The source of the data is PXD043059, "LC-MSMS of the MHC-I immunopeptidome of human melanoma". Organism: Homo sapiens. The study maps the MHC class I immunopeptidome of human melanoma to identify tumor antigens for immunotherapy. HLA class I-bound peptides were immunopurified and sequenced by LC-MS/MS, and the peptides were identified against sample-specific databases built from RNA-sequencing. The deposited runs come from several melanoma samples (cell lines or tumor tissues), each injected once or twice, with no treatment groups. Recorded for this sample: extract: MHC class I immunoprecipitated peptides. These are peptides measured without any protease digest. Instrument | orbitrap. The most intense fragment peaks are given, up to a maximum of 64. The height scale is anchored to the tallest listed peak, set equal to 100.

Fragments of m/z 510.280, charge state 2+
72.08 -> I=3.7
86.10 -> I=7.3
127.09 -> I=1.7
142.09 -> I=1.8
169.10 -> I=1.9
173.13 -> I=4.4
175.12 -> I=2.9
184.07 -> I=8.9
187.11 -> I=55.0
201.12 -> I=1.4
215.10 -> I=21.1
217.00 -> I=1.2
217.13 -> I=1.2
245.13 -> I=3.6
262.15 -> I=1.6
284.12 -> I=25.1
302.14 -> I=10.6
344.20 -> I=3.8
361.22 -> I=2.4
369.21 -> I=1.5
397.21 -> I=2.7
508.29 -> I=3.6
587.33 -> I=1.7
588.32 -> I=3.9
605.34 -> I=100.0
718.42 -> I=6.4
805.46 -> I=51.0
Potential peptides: {"DVSLPFVSR": "99%"}
Modifications: none
Cleavages seen: 7 of 8
Protein: Mediator of DNA damage checkpoint protein 1 (MDC1, Q14676)
Protein's organism: Homo sapiens
Measured neutral mass: 1018.545 Da
Peaks accounted for: y5 (605.34) | a2 (187.11) | y7 (805.46) | b3-H2O (284.12) | b2 (215.10) | b3 (302.14) | imm L/I (86.10) | y6 (718.42) | SL-CO internal (173.13) | y5-NH3 (588.32) | y3-NH3 (344.20) | imm V (72.08) | y4 (508.29) | PF internal (245.13) | y1 (175.12) | b4-H2O (397.21) | y3 (361.22) | y5-H2O (587.33) | y2 (262.15) | SL internal (201.12) | PF-CO internal (217.13)